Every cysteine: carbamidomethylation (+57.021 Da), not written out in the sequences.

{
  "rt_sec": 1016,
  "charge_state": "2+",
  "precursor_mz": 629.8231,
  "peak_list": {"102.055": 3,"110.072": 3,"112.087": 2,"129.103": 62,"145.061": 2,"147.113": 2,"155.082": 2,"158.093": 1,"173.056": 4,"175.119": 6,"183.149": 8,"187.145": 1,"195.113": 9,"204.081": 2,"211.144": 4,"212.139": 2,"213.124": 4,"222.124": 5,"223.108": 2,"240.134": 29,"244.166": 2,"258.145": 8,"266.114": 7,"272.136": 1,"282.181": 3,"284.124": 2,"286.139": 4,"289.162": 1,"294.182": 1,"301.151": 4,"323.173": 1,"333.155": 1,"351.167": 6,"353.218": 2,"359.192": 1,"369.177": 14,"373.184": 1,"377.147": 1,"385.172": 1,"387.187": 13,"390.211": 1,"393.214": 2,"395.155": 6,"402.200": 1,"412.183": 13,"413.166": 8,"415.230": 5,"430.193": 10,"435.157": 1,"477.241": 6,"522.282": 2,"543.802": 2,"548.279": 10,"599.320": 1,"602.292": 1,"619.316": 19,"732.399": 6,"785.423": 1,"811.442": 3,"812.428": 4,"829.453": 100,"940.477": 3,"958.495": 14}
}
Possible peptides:
1) [Carbamyl]-EKEPIAASTNR (prob. 99%)
Elemental formula: C51H87N17O20 | Theoretical neutral mass: 1257.6313 Da | Error: +0.3 ppm | Cleavages seen: 10 of 10 | From protein: Spectrin alpha chain, non-erythrocytic 1 (SPTAN1, Q13813) | Location: 802-812 | Organism: Homo sapiens
Assignments:
102.06  imm(E)
112.09  imm(R-NH3)
145.06  a1
158.09  y1-NH3
173.06  b1
175.12  y1
183.15  int(PI-CO)
211.14  int(PI)
240.13  int(KE-H2O)
258.15  int(KE)
272.14  y2-NH3
282.18  int(PIA)
284.12  b2-NH3
289.16  y2
301.15  b2
353.22  int(PIAA)
373.18  y3-NH3
390.21  y3
402.20  a3
412.18  b3-H2O
413.17  b3-NH3
415.23  y8++
430.19  b3
477.24  y4
543.80  y10++
548.28  y5
602.29  y6-NH3
619.32  y6
732.40  y7
811.44  y8-H2O
812.43  y8-NH3
829.45  y8
940.48  y9-H2O
958.50  y9

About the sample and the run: Sample from Homo sapiens. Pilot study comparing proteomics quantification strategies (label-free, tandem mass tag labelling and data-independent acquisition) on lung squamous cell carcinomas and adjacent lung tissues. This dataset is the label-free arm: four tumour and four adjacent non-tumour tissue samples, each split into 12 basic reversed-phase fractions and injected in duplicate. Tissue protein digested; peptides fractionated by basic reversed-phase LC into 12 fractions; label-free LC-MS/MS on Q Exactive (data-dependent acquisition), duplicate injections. The sample: material: lung tissue; clinical group: adjacent non-tumor lung; method: label-free LC-MS/MS, Q Exactive, basic reversed-phase fractionation; fraction: bRPLC fraction 04. Protease: trypsin. Fragmentation technique: HCD.